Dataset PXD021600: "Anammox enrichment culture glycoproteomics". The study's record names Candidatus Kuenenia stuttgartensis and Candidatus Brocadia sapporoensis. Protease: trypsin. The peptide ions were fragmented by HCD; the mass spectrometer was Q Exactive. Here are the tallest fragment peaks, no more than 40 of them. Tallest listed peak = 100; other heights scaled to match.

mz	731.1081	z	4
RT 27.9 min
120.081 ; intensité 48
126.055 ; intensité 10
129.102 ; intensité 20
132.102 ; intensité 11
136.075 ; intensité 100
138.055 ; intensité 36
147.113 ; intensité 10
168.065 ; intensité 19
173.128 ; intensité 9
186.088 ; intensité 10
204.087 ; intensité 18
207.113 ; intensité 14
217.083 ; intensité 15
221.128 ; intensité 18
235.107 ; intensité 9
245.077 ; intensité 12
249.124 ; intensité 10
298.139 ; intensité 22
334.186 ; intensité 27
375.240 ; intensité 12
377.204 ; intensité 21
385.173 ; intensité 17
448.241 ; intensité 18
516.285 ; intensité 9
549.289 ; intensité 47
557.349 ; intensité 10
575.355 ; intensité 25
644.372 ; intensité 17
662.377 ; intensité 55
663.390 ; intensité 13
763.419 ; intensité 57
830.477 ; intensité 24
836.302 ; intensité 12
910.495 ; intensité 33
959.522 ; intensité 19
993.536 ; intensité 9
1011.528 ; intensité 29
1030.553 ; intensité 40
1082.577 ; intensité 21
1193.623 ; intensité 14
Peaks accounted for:
y1 +K 147.113
y3 +TE 377.204
y4 +A 448.241
y5 +T 549.289
y7 +TI 763.419
y8 +F 910.495
y9 +T 1011.528
y10 +A 1082.577
b3 +KFV 375.240
b5 +TV 575.355
b8 +SPA 830.477
b9 +E 959.522
b10 +A 1030.553
b11 +Y 1193.623
y1-H2O 129.102
y9-H2O 993.536
b5-H2O 557.349
b6-H2O 644.372
int GQ 186.088
int AY-CO 207.113
int TD 217.083
int TF-CO 221.128
int AY 235.107
int DE 245.077
int TF 249.124
int PAE 298.139
int SPAE 385.173
immonium F 120.081
immonium Y 136.075
Peptide candidates:
- KFVTVSPAEAYTDEDGQATFTITATEK isolated at M+1 (0.99)
Modified residues: none; Elemental formula: C129H198N30O47; Explained intensity: 76%; From protein: Big-1 domain-containing protein (BIY37_01210, A0A1V6M312); Measured neutral mass: 2920.403 Da (M+1 peak)